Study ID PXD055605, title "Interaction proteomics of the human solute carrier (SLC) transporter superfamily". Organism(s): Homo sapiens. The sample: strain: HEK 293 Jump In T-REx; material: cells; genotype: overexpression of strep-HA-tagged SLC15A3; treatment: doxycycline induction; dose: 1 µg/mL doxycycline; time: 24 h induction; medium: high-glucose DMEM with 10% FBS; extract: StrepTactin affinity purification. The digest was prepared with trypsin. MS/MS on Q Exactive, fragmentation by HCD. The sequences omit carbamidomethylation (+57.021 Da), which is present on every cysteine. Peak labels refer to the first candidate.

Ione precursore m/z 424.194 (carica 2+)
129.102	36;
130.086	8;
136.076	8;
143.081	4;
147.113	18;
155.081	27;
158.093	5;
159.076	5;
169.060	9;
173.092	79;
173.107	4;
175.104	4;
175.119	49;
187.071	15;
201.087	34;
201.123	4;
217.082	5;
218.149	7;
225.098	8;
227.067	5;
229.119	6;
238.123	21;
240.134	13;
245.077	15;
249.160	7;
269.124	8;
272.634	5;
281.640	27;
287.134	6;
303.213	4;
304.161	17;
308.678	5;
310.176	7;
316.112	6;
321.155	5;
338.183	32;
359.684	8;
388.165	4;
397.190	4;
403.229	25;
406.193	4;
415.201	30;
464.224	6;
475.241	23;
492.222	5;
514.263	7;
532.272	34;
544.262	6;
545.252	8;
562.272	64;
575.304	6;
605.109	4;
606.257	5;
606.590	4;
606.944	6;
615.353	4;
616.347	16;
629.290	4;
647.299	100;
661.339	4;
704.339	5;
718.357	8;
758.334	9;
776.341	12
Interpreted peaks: y(1) +K 147.11, y(3) +QQ 403.23, y(4) +E 532.27, y(5) +D 647.30, b(2) +EA 201.09, b(3) +D 316.11, y(1)-H2O 129.10, y(1)-NH3 130.09, y(4)-H2O 514.26, y(5)-H2O 629.29, a(2) 173.09
First choice: EADEQQK
Match confidence: 0.55
Other possibilities: AEDEQQK (prob. 0.25)
These differ by one swap of neighbours.
Measured neutral mass: 846.373 Da